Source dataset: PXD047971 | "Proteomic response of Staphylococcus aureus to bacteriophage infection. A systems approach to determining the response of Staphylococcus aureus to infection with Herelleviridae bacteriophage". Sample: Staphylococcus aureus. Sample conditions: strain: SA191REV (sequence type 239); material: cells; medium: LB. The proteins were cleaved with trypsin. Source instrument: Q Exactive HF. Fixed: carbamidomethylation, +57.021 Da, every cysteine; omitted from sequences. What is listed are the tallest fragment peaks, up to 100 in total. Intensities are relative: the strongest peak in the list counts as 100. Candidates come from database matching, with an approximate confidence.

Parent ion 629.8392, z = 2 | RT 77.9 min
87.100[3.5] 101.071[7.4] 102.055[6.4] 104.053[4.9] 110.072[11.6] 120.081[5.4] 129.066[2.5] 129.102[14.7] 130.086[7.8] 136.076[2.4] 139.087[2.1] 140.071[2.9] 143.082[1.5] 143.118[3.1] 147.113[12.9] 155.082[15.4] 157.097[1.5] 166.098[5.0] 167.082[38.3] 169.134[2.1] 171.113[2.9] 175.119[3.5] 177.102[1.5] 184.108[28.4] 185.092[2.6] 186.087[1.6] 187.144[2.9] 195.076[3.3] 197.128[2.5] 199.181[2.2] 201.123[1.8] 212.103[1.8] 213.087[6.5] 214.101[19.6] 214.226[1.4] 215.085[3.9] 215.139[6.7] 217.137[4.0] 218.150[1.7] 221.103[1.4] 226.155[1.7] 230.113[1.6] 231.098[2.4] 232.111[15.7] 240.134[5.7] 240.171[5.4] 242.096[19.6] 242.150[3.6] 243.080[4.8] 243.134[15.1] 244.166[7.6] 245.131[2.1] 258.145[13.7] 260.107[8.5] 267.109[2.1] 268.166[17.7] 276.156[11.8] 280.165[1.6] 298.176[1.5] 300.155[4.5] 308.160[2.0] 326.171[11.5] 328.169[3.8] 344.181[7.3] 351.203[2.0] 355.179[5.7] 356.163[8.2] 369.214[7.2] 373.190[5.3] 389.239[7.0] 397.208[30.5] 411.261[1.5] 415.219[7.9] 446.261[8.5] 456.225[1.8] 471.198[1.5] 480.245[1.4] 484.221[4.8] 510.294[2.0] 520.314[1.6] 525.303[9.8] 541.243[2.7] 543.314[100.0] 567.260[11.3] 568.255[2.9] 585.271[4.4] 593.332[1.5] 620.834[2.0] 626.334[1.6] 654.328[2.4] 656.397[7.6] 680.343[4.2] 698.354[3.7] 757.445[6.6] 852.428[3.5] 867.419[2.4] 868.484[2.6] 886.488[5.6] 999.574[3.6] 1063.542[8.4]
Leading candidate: QMLETIPGLEK, firm, 99%
Modifications: none
Calculated monoisotopic mass: 1257.6639 Da
Mass error: -0.0 ppm
Explained intensity: 65%
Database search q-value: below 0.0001
Protein's organism: Staphylococcus aureus
Stretches of unproven order: Q1-M2
Assignments: 147.113 (y1), 276.156 (y2), 389.239 (y3), 446.261 (y4), 543.314 (y5), 656.397 (y6), 757.445 (y7), 886.488 (y8), 999.574 (y9), 260.107 (b2), 373.190 (b3), 129.102 (y1-H2O), 130.086 (y1-NH3), 258.145 (y2-H2O), 525.303 (y5-H2O), 868.484 (y8-H2O), 242.096 (b2-H2O), 243.080 (b2-NH3), 355.179 (b3-H2O), 356.163 (b3-NH3), 484.221 (b4-H2O), 585.271 (b5-H2O), 698.354 (b6-H2O), 852.428 (b8-H2O), 101.071 (a1), 232.111 (a2), 620.834 (p-H2O++), 143.118 (int(GL-CO)), 155.082 (int(PG)), 171.113 (int(GL)), 187.144 (int(TI-CO)), 197.128 (int(TI-H2O)), 213.087 (int(ET-H2O)), 215.139 (int(TI)), 217.137 (int(ML-CO)), 231.098 (int(ET)), 243.134 (int(LE)), 245.131 (int(ML)), 268.166 (int(IPG)), 300.155 (int(GLE)), 326.171 (int(LET-H2O)), 344.181 (int(LET)), 369.214 (int(TIPG)), 397.208 (int(PGLE)), 102.055 (Imm-E), 104.053 (Imm-M)